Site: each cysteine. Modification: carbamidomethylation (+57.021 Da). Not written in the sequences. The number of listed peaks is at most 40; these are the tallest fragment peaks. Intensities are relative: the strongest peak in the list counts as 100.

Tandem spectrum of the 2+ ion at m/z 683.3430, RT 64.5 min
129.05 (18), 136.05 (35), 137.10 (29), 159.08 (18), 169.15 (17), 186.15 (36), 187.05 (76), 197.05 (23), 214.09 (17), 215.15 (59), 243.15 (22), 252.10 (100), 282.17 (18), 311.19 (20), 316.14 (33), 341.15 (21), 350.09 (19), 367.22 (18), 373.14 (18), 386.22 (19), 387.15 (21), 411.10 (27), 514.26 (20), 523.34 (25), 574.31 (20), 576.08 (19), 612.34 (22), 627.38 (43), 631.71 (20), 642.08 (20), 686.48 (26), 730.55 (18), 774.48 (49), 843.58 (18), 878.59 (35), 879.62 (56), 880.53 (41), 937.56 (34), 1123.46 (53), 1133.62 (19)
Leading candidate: ELGEYFLFDPK[+8.0142]
P(correct): 99%
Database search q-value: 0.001
From protein: Protein diaphanous homolog 1 (DIAPH1, O60610)
Stretches of unproven order: E1-L2, G3-E4, P10-K11
Fragment matches:
imm(Y): 136.05
a2: 215.15
b2: 243.15
y2: 252.10
b3-H2O: 282.17
y3: 367.22
b4-H2O: 411.10
y4: 514.26
b5-H2O: 574.31
y5: 627.38
y6: 774.48
y7: 937.56
y9: 1123.46

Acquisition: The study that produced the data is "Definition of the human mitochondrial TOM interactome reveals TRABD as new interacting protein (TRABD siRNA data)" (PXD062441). Material from Homo sapiens was analysed. Conditions of this sample: strain: HEK293 Flp-In T-REx; material: whole cell lysate; medium: SILAC DMEM high glucose with 10% dialyzed FBS; time: 72 h after siRNA transfection; silac mix: TRABD siRNA versus non-targeting siRNA. Digestion: trypsin. Acquired on Orbitrap Ascend with HCD. The fragment scans are low resolution (about ±0.5 m/z).